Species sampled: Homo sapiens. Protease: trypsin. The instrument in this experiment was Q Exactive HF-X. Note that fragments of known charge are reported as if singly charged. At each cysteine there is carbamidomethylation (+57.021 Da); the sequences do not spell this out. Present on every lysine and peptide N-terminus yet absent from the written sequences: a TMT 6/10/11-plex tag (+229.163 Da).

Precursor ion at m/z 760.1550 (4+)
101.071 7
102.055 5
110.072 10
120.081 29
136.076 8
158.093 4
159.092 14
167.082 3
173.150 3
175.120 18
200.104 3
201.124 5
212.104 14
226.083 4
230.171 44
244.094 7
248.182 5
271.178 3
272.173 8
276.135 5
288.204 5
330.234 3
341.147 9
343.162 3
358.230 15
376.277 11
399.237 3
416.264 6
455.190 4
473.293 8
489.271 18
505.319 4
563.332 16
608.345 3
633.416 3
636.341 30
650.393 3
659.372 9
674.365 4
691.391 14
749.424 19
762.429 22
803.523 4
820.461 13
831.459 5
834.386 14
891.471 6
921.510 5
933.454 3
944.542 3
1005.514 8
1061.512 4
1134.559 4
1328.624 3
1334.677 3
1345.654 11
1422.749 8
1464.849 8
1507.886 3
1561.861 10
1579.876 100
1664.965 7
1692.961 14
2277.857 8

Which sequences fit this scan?
QMFLATWKDIPNENEAQFQIR (prob. 99%)

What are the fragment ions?
175.12 -> y(1), 288.20 -> y(2), 416.26 -> y(3), 563.33 -> y(4), 691.39 -> y(5), 762.43 -> y(6), 891.47 -> y(7), 1005.51 -> y(8), 1134.56 -> y(9), 1345.65 -> y(11), 358.23 -> b(1), 489.27 -> b(2), 636.34 -> b(3), 749.42 -> b(4), 820.46 -> b(5), 921.51 -> b(6), 1464.85 -> b(8), 1579.88 -> b(9), 1692.96 -> b(10), 158.09 -> y(1)-NH3, 271.18 -> y(2)-NH3, 399.24 -> y(3)-NH3, 674.37 -> y(5)-NH3, 1328.62 -> y(11)-NH3, 1561.86 -> b(9)-H2O, 330.23 -> a(1), 608.35 -> a(3), 1664.97 -> a(10), 200.10 -> internal-AQ, 212.10 -> internal-PN, 226.08 -> internal-NE-H2O, 244.09 -> internal-NE, 276.14 -> internal-QF, 341.15 -> internal-PNE, 455.19 -> internal-PNEN, 473.29 -> internal-KD, 659.37 -> internal-WKD, 101.07 -> imm. Q, 102.06 -> imm. E, 120.08 -> imm. F, 159.09 -> imm. W, 230.17 -> whole tag

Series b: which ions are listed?
b1, b2, b3, b4, b5, b6, b8, b9 and b10.